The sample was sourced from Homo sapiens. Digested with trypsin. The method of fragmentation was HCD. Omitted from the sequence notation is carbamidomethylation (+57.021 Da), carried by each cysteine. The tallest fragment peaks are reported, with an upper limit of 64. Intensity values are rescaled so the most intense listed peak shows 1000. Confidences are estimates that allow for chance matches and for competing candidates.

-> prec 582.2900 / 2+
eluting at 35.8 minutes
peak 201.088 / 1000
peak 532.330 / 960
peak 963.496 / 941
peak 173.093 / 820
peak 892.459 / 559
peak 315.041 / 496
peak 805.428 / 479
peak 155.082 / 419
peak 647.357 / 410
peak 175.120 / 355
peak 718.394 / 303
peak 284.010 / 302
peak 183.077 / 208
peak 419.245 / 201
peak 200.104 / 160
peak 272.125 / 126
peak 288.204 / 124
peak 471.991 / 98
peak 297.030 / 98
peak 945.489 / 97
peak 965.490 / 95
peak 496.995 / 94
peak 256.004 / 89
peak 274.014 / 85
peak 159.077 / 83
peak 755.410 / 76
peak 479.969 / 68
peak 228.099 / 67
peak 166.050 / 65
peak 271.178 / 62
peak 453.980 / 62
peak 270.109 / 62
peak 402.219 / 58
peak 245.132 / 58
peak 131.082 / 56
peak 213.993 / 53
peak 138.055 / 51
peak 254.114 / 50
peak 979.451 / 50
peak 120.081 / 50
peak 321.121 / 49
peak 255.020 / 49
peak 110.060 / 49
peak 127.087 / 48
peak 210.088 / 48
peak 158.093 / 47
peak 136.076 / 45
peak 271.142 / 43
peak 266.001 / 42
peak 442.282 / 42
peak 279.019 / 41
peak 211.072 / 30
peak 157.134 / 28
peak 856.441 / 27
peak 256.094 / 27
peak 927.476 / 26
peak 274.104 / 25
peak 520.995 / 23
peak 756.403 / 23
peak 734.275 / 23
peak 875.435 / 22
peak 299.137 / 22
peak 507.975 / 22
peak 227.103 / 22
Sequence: AQ[Deamidated]ASSADLMIR
Match confidence: 98%
Alternative assignments: -
Molecular formula: C47H82N14O18S; Theoretical neutral mass: 1162.5652 Da; Mass error: +0.2 ppm; From protein: Contactin-5 (CNTN5, O94779); Organism: Homo sapiens; Residues the ladder does not order: A1-Q2
Assignments: 175.12 is y1, 288.20 is y2, 419.25 is y3, 532.33 is y4, 647.36 is y5, 718.39 is y6, 805.43 is y7, 892.46 is y8, 963.50 is y9, 201.09 is b2, 272.13 is b3, 158.09 is y1-NH3, 271.18 is y2-NH3, 402.22 is y3-NH3, 875.44 is y8-NH3, 945.49 is y9-H2O, 183.08 is b2-H2O, 254.11 is b3-H2O, 173.09 is a2, 131.08 is internal AS-CO, 159.08 is internal AS, 245.13 is internal LM, 256.09 is internal SAD-H2O, 274.10 is internal SAD